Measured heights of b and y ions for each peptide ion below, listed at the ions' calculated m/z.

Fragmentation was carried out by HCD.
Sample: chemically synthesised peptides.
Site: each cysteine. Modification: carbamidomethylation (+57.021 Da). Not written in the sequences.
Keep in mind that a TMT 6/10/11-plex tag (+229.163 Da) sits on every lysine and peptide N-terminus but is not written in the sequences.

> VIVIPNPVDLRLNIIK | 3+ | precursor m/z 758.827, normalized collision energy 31
329.239 = 16 <b1+>, 376.276 = 12 <y1+>, 442.323 = 8 <b2+>, 489.360 = 8 <y2+>, 541.391 = 16 <b3+>, 549.882 = 100 <y7++>, 654.475 = 28 <b4+>, 705.456 = 4 <y10++>, 811.004 = 32 <y12++>, 829.571 = 4 <y5+>
865.571 = 8 <b6+>, 867.546 = 12 <y13++>, 917.080 = 16 <y14++>, 973.622 = 24 <y15++>, 1176.719 = 24 <b9+>

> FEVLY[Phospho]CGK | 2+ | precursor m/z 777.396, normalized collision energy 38
376.276 = 24 <y1+>, 377.239 = 39 <b1+>, 433.297 = 27 <y2+>, 506.281 = 100 <b2+>, 593.328 = 40 <y3+>, 605.350 = 59 <b3+>, 718.434 = 44 <b4+>, 836.357 = 30 <y4+>, 949.442 = 30 <y5+>, 961.463 = 18 <b5+>
1048.510 = 19 <y6+>, 1121.494 = 4 <b6+>, 1177.553 = 7 <y7+>, 1178.516 = 7 <b7+>

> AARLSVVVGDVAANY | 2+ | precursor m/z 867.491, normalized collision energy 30
182.081 = 3 <y1+>, 296.124 = 11 <y2+>, 301.207 = 2 <b1+>, 367.161 = 3 <y3+>, 438.198 = 1 <y4+>, 463.803 = 6 <b7++>, 513.337 = 8 <b8++>, 528.346 = 1 <b3+>, 541.848 = 3 <b9++>, 599.361 = 100 <b10++>
648.896 = 43 <b11++>, 684.414 = 79 <b12++>, 719.933 = 49 <b13++>, 728.462 = 4 <b5+>, 776.954 = 36 <b14++>, 827.530 = 3 <b6+>, 926.598 = 6 <b7+>, 1025.667 = 6 <b8+>, 1082.688 = 1 <b9+>, 1197.715 = 12 <b10+>
1296.784 = 4 <b11+>, 1367.821 = 5 <b12+>, 1438.858 = 3 <b13+>

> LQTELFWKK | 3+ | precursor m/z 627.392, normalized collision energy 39
343.254 = 100 <b1+>, 367.270 = 19 <y2++>, 376.276 = 95 <y1+>, 460.310 = 42 <y3++>, 471.313 = 52 <b2+>, 533.844 = 32 <y4++>, 572.361 = 21 <b3+>, 590.386 = 44 <y5++>, 654.908 = 19 <y6++>, 701.403 = 64 <b4+>
705.431 = 36 <y7++>, 733.534 = 30 <y2+>, 752.950 = 22 <b8++>, 769.461 = 50 <y8++>, 814.487 = 43 <b5+>, 919.613 = 22 <y3+>, 961.556 = 28 <b6+>, 1066.681 = 16 <y4+>, 1147.635 = 7 <b7+>, 1179.765 = 6 <y5+>
1308.808 = 2 <y6+>, 1409.856 = 2 <y7+>

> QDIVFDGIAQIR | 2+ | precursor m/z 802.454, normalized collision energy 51
175.119 = 33 <y1+>, 288.203 = 6 <y2+>, 358.229 = 20 <b1+>, 416.262 = 2 <y3+>, 473.256 = 100 <b2+>, 487.299 = 3 <y4+>, 586.340 = 30 <b3+>, 657.404 = 20 <y6+>, 685.408 = 16 <b4+>, 832.477 = 2 <b5+>
947.504 = 6 <b6+>, 1004.525 = 4 <b7+>

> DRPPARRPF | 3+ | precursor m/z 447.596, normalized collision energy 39
251.153 = 73 <b2++>, 263.139 = 57 <y2+>, 345.197 = 100 <b1+>, 348.206 = 4 <b4++>, 383.724 = 5 <b5++>, 419.240 = 23 <y3+>, 420.746 = 61 <y7++>, 461.775 = 35 <b6++>, 498.796 = 61 <y8++>, 501.298 = 24 <b2+>
766.441 = 4 <b5+>, 840.484 = 23 <y7+>

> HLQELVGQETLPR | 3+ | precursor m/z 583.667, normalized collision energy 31
175.119 = 4 <y1+>, 272.172 = 11 <y2+>, 304.690 = 23 <b3++>, 367.229 = 11 <b1+>, 369.211 = 100 <b4++>, 385.256 = 3 <y3+>, 425.753 = 44 <b5++>, 450.251 = 1 <y8++>, 475.287 = 4 <b6++>, 480.313 = 12 <b2+>
486.303 = 15 <y4+>, 503.798 = 1 <b7++>, 567.827 = 2 <b8++>, 608.372 = 7 <b3+>, 615.346 = 18 <y5+>, 632.348 = 2 <b9++>, 737.414 = 29 <b4+>, 743.405 = 10 <y6+>, 800.426 = 77 <y7+>, 850.498 = 23 <b5+>
899.495 = 29 <y8+>, 949.567 = 7 <b6+>, 1006.588 = 2 <b7+>, 1012.579 = 5 <y9+>, 1141.621 = 4 <y10+>